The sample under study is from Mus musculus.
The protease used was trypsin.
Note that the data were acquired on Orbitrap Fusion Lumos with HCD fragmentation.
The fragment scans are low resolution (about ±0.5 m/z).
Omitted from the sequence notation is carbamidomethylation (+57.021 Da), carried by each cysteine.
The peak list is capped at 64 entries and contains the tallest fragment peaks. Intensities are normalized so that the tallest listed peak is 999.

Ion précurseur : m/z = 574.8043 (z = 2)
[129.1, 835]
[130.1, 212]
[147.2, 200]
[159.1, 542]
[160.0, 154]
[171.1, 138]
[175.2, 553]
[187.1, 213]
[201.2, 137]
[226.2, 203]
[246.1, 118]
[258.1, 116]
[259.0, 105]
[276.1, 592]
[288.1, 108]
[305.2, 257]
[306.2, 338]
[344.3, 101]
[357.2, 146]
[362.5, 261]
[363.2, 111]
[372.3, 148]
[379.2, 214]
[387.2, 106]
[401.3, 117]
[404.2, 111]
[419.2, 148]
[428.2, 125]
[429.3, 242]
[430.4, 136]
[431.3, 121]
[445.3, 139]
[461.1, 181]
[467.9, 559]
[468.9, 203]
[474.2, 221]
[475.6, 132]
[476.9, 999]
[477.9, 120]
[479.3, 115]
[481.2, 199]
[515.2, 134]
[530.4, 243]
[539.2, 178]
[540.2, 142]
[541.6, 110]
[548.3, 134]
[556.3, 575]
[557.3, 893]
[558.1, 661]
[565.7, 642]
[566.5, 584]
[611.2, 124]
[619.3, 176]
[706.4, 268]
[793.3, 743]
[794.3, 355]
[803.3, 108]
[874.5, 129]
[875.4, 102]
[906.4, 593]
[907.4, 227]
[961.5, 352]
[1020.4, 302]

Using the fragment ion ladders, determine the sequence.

The 2+ precursor at m/z 574.8043 corresponds to a neutral mass of 1147.594 Da.

y ladder as read from the C-terminus, with water plus a proton (19.018) as the base:
y1 175.2: +156.2 = R
y2 246.1: +70.9 = A
y4 461.1: +215.0 = a mass that would fit K/Q + S, or N + T
y5 548.3: +87.2 = S
y6 619.3: +71.0 = A
y7 706.4: +87.1 = S
y8 793.3: +86.9 = S
y9 906.4: +113.1 = L/I
y10 1020.4: +114.0 = N
The whole peptide (MH+) lies 128.2 above the last y ion, matching K/Q

These steps get as far as (K/Q)NLSSAS{215.0}AR, leaving the gaps open. Any L could be I.

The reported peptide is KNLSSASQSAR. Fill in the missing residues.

- QS: calculated 215.091, observed 215.0
Calculated mass 1147.595 Da; observed 1147.594 Da.

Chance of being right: 0.99
Marked peaks: 175.2 (y_1) | 246.1 (y_2) | 461.1 (y_4) | 548.3 (y_5) | 619.3 (y_6) | 706.4 (y_7) | 793.3 (y_8) | 906.4 (y_9) | 1020.4 (y_10) | 530.4 (b_5) | 226.2 (b_2-NH3) | 565.7 (p-H2O^2) | 794.3 (y_8 isotope) | 907.4 (y_9 isotope)